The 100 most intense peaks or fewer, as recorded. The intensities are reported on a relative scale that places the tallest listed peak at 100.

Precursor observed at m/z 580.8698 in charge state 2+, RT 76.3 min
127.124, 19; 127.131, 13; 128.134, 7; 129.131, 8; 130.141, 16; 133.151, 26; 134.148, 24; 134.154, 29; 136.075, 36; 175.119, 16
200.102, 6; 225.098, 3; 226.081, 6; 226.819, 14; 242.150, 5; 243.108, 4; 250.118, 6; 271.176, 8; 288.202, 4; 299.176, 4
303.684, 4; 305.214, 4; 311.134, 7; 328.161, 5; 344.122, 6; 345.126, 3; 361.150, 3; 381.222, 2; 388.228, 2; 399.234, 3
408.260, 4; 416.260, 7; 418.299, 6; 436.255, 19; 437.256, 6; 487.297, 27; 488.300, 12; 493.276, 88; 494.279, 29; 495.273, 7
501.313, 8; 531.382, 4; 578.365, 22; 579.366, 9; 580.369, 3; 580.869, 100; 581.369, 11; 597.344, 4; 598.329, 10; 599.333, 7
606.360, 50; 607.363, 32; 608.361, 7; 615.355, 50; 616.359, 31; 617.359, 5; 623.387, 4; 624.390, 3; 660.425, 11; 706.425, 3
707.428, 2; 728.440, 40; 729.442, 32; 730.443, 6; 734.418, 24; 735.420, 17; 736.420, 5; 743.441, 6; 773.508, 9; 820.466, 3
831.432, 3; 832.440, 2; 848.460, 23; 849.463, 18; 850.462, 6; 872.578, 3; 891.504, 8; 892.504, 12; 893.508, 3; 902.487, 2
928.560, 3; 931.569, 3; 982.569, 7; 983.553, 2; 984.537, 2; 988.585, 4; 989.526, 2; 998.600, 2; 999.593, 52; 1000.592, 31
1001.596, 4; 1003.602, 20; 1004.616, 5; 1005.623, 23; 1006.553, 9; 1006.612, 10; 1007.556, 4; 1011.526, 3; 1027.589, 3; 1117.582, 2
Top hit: (+304.21)-LIELVGGR (90%)
Modified residues: a TMTpro tag on the N-terminus
Chemical formula: C46[13C]7H94N12[15N]2O14
Theoretical neutral mass: 1159.7249 Da
Matched intensity: 25%
Cleavages seen: 6 of 7
Observed mass: 1159.725 Da
Stretches of unproven order: none
Interpreted peaks:
y1 +R 175.12
y4 +VGG 388.23
y5 +L 501.31
y7 +IE 743.44
b1 +(+304.21)-L 418.30
b2 +I 531.38
b3 +E 660.43
b4 +L 773.51
b5 +V 872.58
parent++ 580.87
cleaved tag 305.21
reporter ion 127.12
reporter ion 127.13
reporter ion 128.13
reporter ion 129.13
reporter ion 130.14
reporter ion 133.15
reporter ion 134.15
reporter ion 134.15
parent++ isotope 581.37
Likely co-fragmented peptide: (+304.21)-MGLQNYLQAQIR [z=3] - y2 288.20, y3 416.26, y4 487.30, b2 493.28, b3 606.36, y5 615.36, y6 728.44, b4 734.42, b5 848.46, y7 891.50, b6 1011.53

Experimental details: Protease: trypsin. The data come from Orbitrap Fusion Lumos.